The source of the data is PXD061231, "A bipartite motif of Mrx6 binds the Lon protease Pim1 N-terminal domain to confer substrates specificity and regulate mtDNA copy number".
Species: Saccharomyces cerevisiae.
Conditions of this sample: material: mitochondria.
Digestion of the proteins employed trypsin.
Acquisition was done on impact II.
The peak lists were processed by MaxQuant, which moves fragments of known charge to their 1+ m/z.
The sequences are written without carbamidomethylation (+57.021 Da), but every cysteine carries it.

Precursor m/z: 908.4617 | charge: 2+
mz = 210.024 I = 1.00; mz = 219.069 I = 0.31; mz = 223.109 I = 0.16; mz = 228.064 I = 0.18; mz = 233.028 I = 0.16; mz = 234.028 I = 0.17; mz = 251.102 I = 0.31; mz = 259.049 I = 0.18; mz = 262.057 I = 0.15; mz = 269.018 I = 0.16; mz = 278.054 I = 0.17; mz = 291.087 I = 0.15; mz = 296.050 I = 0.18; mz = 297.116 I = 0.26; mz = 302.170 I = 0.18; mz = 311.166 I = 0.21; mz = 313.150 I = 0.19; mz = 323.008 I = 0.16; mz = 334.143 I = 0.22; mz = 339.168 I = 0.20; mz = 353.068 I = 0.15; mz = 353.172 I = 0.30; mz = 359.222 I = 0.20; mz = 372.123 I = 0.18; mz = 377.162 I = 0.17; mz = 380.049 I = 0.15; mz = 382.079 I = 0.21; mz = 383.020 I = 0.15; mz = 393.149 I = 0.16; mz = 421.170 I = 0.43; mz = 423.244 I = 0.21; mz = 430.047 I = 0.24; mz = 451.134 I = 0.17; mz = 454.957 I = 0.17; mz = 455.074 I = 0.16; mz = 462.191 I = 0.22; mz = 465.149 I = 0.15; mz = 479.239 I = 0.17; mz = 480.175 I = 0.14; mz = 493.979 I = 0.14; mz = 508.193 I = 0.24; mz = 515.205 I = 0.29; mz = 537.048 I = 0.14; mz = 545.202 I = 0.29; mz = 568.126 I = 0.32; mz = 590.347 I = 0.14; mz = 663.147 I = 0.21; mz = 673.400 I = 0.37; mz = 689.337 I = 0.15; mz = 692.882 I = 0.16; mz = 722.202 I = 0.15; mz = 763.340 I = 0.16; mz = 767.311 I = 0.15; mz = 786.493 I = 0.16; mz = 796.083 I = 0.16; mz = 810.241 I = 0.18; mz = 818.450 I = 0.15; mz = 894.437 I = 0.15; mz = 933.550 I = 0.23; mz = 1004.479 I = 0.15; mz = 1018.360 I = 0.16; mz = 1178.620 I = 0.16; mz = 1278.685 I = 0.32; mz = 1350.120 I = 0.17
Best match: YSTSVTEDFINSILAR
Confidence in the match: leaning
Alternative assignments: none
Fragment annotation:
mz = 210.024 I = 1.00 assignment = ?; mz = 219.069 I = 0.31 assignment = ?; mz = 223.109 I = 0.16 assignment = a2; mz = 228.064 I = 0.18 assignment = ?; mz = 233.028 I = 0.16 assignment = ?; mz = 234.028 I = 0.17 assignment = ?; mz = 251.102 I = 0.31 assignment = b2; mz = 259.049 I = 0.18 assignment = ?; mz = 262.057 I = 0.15 assignment = ?; mz = 269.018 I = 0.16 assignment = ?; mz = 278.054 I = 0.17 assignment = ?; mz = 291.087 I = 0.15 assignment = ?; mz = 296.050 I = 0.18 assignment = ?; mz = 297.116 I = 0.26 assignment = ?; mz = 302.170 I = 0.18 assignment = ?; mz = 311.166 I = 0.21 assignment = ?; mz = 313.150 I = 0.19 assignment = ?; mz = 323.008 I = 0.16 assignment = ?; mz = 334.143 I = 0.22 assignment = b3-H2O; mz = 339.168 I = 0.20 assignment = ?; mz = 353.068 I = 0.15 assignment = ?; mz = 353.172 I = 0.30 assignment = ?; mz = 359.222 I = 0.20 assignment = ?; mz = 372.123 I = 0.18 assignment = ?; mz = 377.162 I = 0.17 assignment = ?; mz = 380.049 I = 0.15 assignment = ?; mz = 382.079 I = 0.21 assignment = ?; mz = 383.020 I = 0.15 assignment = ?; mz = 393.149 I = 0.16 assignment = ?; mz = 421.170 I = 0.43 assignment = b4-H2O; mz = 423.244 I = 0.21 assignment = ?; mz = 430.047 I = 0.24 assignment = ?; mz = 451.134 I = 0.17 assignment = ?; mz = 454.957 I = 0.17 assignment = ?; mz = 455.074 I = 0.16 assignment = ?; mz = 462.191 I = 0.22 assignment = ?; mz = 465.149 I = 0.15 assignment = ?; mz = 479.239 I = 0.17 assignment = ?; mz = 480.175 I = 0.14 assignment = ?; mz = 493.979 I = 0.14 assignment = ?; mz = 508.193 I = 0.24 assignment = ?; mz = 515.205 I = 0.29 assignment = ?; mz = 537.048 I = 0.14 assignment = ?; mz = 545.202 I = 0.29 assignment = ?; mz = 568.126 I = 0.32 assignment = ?; mz = 590.347 I = 0.14 assignment = ?; mz = 663.147 I = 0.21 assignment = ?; mz = 673.400 I = 0.37 assignment = y6; mz = 689.337 I = 0.15 assignment = ?; mz = 692.882 I = 0.16 assignment = ?; mz = 722.202 I = 0.15 assignment = ?; mz = 763.340 I = 0.16 assignment = ?; mz = 767.311 I = 0.15 assignment = ?; mz = 786.493 I = 0.16 assignment = y7; mz = 796.083 I = 0.16 assignment = ?; mz = 810.241 I = 0.18 assignment = ?; mz = 818.450 I = 0.15 assignment = ?; mz = 894.437 I = 0.15 assignment = ?; mz = 933.550 I = 0.23 assignment = y8; mz = 1004.479 I = 0.15 assignment = ?; mz = 1018.360 I = 0.16 assignment = ?; mz = 1178.620 I = 0.16 assignment = ?; mz = 1278.685 I = 0.32 assignment = y11; mz = 1350.120 I = 0.17 assignment = ?